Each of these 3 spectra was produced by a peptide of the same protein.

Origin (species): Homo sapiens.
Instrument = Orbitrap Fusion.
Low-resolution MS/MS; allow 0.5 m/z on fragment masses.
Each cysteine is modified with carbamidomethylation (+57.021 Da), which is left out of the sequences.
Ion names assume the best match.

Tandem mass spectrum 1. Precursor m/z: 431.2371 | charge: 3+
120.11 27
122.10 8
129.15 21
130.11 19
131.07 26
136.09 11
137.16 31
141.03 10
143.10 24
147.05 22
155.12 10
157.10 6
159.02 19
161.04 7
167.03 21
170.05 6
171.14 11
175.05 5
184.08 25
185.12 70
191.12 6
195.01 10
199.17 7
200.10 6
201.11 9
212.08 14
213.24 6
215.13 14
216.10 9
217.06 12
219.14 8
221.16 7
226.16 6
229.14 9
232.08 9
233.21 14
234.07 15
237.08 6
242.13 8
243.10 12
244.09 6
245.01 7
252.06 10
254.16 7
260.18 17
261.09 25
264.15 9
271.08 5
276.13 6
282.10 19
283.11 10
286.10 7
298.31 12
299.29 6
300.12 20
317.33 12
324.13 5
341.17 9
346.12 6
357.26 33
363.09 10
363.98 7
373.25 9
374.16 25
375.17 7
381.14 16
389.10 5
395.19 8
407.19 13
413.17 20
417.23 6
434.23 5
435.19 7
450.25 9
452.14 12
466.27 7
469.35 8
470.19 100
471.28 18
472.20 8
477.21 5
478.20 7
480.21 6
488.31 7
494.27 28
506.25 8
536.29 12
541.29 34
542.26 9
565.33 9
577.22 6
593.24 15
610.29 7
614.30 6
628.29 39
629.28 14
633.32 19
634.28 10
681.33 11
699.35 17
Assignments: 185.12 y1, 234.07 b2-H2O, 252.06 b2, 282.10 y2-H2O, 300.12 y2, 381.14 b3, 395.19 y3-H2O, 413.17 y3, 470.19 y4, 471.28 y4 M+1, 477.21 b4-NH3, 494.27 b4, 541.29 y5, 542.26 y5 M+1, 593.24 b5, 628.29 y6, 629.28 y6 M+1, 699.35 y7
Best candidate: DK(+8.01)ELVASAGLDR(+10.01)
Estimated confidence: 0.99

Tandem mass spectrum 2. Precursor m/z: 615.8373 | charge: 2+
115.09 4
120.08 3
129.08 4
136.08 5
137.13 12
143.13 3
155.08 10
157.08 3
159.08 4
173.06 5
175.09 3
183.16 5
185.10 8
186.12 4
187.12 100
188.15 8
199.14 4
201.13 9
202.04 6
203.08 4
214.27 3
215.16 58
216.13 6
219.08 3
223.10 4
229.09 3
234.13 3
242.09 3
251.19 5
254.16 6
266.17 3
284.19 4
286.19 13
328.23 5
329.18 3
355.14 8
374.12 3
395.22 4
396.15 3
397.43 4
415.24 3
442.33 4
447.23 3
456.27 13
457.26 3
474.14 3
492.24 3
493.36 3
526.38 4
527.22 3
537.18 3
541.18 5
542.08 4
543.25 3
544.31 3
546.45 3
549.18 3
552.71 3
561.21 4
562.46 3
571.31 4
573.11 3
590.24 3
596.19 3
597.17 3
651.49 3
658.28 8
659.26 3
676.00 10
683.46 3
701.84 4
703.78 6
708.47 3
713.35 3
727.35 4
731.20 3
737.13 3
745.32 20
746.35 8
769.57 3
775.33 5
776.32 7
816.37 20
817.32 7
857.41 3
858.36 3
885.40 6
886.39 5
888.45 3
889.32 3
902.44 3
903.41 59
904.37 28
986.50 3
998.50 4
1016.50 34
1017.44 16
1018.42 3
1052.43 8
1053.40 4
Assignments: 137.13 y1-H2O, 155.08 y1, 187.12 a2, 215.16 b2, 254.16 y2, 328.23 b3, 355.14 y3, 415.24 b4, 456.27 y4, 457.26 y4 M+1, 571.31 y5, 658.28 y6, 659.26 y6 M+1, 727.35 y7-H2O, 745.32 y7, 746.35 y7 M+1, 775.33 b8, 816.37 y8, 817.32 y8 M+1, 858.36 b9-H2O, 885.40 y9-H2O, 903.41 y9, 904.37 y9 M+1, 998.50 y10-H2O, 1016.50 y10, 1017.44 y10 M+1
Best candidate: TLISASSDTTVK(+8.01)
Estimated confidence: 0.99

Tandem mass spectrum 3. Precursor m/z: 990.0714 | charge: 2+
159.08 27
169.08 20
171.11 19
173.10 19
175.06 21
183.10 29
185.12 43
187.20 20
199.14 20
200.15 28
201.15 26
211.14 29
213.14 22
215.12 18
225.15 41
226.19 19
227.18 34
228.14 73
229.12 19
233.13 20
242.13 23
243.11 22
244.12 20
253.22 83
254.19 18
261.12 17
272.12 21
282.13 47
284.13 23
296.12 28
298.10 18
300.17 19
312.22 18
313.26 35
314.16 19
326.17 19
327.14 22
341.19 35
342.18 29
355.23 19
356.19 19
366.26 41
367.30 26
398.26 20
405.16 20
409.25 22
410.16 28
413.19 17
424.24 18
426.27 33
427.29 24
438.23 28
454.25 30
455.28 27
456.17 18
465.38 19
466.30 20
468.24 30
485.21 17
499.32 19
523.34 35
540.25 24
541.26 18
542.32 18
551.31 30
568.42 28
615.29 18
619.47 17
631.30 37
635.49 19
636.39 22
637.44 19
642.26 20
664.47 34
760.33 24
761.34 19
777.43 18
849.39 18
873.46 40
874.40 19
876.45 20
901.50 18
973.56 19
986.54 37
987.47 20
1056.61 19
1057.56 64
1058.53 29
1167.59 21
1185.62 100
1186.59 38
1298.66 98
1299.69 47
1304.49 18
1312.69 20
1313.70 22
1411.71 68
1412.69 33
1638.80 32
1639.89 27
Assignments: 159.08 immonium W, 185.12 y1, 200.15 a2, 211.14 b2-NH3, 228.14 b2, 282.13 y2, 313.26 a3, 341.19 b3, 398.26 b4, 438.23 b5-NH3, 455.28 b5, 468.24 y3, 540.25 a6, 551.31 b6-NH3, 568.42 b6, 631.30 y4, 664.47 b7-NH3, 760.33 y5, 777.43 b8-NH3, 873.46 y6, 874.40 y6 M+1, 876.45 y15++, 986.54 y7, 987.47 y7 M+1, 1057.56 y8, 1058.53 y8 M+1, 1167.59 y9-H2O, 1185.62 y9, 1186.59 y9 M+1, 1298.66 y10, 1299.69 y10 M+1, 1411.71 y11, 1412.69 y11 M+1, 1638.80 y14, 1639.89 y14 M+1
Best candidate: LNLGGLLLQALLEYWPR(+10.01)
Estimated confidence: 0.99

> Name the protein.
WD repeat-containing protein 48 (WDR48, Q8TAF3).

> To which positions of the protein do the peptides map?
TLISASSDTTVK (89-100), DKELVASAGLDR (128-139), LNLGGLLLQALLEYWPR (460-476).

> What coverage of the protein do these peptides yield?
41/677 residues (6%).